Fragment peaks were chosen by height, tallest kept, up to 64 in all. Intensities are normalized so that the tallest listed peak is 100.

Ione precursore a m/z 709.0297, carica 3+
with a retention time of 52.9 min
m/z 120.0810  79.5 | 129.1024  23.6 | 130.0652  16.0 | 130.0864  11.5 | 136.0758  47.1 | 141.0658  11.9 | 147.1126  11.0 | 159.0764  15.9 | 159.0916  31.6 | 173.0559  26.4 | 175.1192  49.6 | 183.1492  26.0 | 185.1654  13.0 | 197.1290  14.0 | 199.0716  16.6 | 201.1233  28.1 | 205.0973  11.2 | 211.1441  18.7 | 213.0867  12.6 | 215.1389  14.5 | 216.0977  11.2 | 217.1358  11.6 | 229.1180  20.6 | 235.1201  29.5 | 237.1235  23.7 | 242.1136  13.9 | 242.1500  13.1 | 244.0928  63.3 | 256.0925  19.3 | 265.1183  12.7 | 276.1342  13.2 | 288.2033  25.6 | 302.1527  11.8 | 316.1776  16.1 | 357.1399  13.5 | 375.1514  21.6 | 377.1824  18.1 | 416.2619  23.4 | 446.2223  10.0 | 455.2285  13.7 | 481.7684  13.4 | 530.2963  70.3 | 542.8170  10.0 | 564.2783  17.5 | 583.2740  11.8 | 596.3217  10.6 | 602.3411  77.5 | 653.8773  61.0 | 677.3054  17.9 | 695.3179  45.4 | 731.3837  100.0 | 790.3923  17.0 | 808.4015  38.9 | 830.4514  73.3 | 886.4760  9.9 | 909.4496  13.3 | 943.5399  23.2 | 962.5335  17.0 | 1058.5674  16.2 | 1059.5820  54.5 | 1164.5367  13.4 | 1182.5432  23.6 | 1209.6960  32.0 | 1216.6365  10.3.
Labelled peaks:
ion	m/z
y1 +R	175.12
y2 +L	288.20
y3 +Q	416.26
y4 +W	602.34
y5 +E	731.38
y6 +V	830.45
y7 +L	943.54
y8 +D	1058.57
y10 +GT	1216.64
b2 +HP	235.12
b5 +VTE	564.28
b6 +M	695.32
b7 +I	808.40
b8 +T	909.45
b8(2+)	455.23
b11 +GTD	1182.54
b3-18	316.18
b6-18	677.31
b7-18	790.39
b8-18(2+)	446.22
b11-18	1164.54
int. TG-18	141.07
int. TG	159.08
int. PV	197.13
int. VT	201.12
int. IT	215.14
int. DL	229.12
int. QL	242.15
int. TGTD	375.15
immonium W	159.09
Top candidate: HPVTEMITGTDLVEWQLR (high)
Modified residues: none
Error: -0.0 ppm
Bond coverage: 13 of 17
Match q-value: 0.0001
Measured neutral mass: 2124.067 Da

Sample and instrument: This sample is of Mus musculus origin. Recorded for this sample: material: kidney mitochondrial membranes; genotype: Ndufs4 knockout (-/-); health: Leigh syndrome model; time: age 4-5 weeks. Digestion: trypsin. Spectra from Q Exactive HF, fragmentation method HCD.